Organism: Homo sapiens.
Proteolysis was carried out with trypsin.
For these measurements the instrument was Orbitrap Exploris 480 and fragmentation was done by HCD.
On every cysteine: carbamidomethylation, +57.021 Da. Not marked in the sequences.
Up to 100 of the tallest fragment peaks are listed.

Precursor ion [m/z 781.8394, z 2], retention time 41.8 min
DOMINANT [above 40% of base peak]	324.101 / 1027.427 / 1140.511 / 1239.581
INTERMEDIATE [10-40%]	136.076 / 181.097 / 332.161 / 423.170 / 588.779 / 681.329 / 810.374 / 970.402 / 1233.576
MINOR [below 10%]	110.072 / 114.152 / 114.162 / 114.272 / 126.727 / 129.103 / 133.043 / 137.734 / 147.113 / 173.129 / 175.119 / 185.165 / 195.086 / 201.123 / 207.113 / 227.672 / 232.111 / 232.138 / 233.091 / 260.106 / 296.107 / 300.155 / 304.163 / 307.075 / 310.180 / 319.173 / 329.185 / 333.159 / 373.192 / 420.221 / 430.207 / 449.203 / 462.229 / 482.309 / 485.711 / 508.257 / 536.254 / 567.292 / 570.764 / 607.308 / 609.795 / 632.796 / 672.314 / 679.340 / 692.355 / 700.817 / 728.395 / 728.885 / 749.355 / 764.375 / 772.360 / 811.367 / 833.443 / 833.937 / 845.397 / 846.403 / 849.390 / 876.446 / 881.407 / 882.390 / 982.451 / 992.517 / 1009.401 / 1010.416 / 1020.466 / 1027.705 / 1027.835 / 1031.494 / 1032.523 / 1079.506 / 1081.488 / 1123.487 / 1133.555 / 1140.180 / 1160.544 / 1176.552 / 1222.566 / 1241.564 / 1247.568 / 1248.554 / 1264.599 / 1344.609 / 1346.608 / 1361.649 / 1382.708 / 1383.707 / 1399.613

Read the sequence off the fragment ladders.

For the precursor at m/z 781.8394 in charge state 2+, the neutral mass is 1561.664 Da.

y series (read from the C-terminus; start 19.018, water plus a proton):
y1 175.119: +156.101 = R
y2 232.138: +57.019 = G
y3 319.173: +87.035 = S
y4 420.221: +101.048 = T
y5 567.292: +147.071 = F
y6 681.329: +114.037 = N
y7 810.374: +129.045 = E
y8 970.402: +160.028 = C(+57.02)
y9 1027.427: +57.025 = G
y10 1140.511: +113.084 = L/I
y11 1239.581: +99.070 = V
y12 1399.613: +160.032 = C(+57.02)
Last y -> MH+ (whole peptide): 163.06 = Y

b ladder (N-terminus first), start = proton (1.007):
b2 324.101: +323.094 = possibly C(+57.02) + Y (order not shown)
b3 423.170: +99.069 = V
b4 536.254: +113.084 = L/I

YCVLGCENFTSGR is the matched peptide, and its calculated mass is 1561.665 Da. The steps do not tell L from I, so the letters chosen there are not shown by the ladders.

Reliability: 99%
Assignments:
133.043: imm(C(cam))
136.076: imm(Y)
175.119: y1+
232.111: int(CV-CO)
232.138: y2+
260.106: int(CV)
296.107: a2+
319.173: y3+
324.101: b2+
332.161: y6-H2O++
373.192: int(CVL)
420.221: y4+
423.170: b3+
485.711: y8++
508.257: a4+
536.254: b4+
567.292: y5+
570.764: y10++
681.329: y6+
810.374: y7+
970.402: y8+
1027.427: y9+
1123.487: y10-NH3+
1140.511: y10+
1239.581: y11+
1399.613: y12+